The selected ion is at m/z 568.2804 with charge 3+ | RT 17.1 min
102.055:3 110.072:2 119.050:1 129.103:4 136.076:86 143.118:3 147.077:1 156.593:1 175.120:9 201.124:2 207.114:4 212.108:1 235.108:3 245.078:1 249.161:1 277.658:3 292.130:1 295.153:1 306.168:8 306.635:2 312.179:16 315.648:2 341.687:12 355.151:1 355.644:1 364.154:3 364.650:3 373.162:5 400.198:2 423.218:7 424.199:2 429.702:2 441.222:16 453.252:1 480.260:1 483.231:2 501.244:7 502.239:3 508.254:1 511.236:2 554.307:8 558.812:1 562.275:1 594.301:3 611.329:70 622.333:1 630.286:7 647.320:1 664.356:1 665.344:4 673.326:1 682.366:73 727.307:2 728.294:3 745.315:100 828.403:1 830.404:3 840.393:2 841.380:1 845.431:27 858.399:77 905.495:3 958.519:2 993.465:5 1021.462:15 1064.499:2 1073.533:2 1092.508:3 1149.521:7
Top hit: RENTEDLYAGIEHR
Match probability: 99%
Theoretical neutral mass: 1701.8071 Da; Explained intensity: 95%; Bonds covered: 11 of 13; Measured neutral mass: 1701.819 Da; Peptide ends: one end was not made by the enzyme; Residues the ladder does not order: R1-N3
Fragment assignments:
102.055: immonium E
110.072: immonium H
136.076: immonium Y
156.593: y(2) 2+
175.120: y(1)
207.114: YA-CO internal
212.108: y(3)-H2O 2+
235.108: YA internal
245.078: ED internal
277.658: y(4) 2+
292.130: YAG internal
295.153: y(2)-NH3
306.168: y(5) 2+
312.179: y(2)
315.648: b(5) 2+
341.687: y(6) 2+
364.154: b(6)-H2O 2+
364.650: b(6)-NH3 2+
373.162: b(6) 2+
400.198: b(3)
423.218: y(7) 2+
424.199: y(3)-NH3
429.702: b(7) 2+
441.222: y(3)
483.231: b(4)-H2O
501.244: b(4)
511.236: b(8) 2+
554.307: y(4)
562.275: precursor-H2O 3+
594.301: y(5)-NH3
611.329: y(5)
630.286: b(5)
664.356: y(6)-H2O
665.344: y(6)-NH3
682.366: y(6)
727.307: b(6)-H2O
728.294: b(6)-NH3
745.315: b(6)
828.403: y(7)-NH3
830.404: a(7)
840.393: b(7)-H2O
841.380: b(7)-NH3
845.431: y(7)
858.399: b(7)
958.519: y(8)
993.465: a(8)
1021.462: b(8)
1064.499: a(9)
1073.533: y(9)
1092.508: b(9)
1149.521: b(10)

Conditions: The sample originates from Desulfofundulus sp. TPOSR. Recorded for this sample: strain: TPOSR (DSM 110707); genome: GCF_011393055.1; material: cells; time: mid-exponential phase. Proteins were subjected to digestion with trypsin. MS instrument: Orbitrap Exploris 480 | fragmentation: HCD.